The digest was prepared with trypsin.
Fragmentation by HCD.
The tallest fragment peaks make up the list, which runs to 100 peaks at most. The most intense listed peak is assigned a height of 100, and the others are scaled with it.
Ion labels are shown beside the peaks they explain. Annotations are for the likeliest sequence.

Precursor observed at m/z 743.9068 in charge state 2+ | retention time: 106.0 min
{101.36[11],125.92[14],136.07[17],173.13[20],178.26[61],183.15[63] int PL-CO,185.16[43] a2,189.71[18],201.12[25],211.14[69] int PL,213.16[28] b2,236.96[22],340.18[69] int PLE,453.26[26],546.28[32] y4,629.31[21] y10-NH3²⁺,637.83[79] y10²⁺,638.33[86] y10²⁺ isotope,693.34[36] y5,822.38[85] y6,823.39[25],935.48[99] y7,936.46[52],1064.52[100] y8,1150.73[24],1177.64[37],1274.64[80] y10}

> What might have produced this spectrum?
IVPLEIEFWQGR - very strong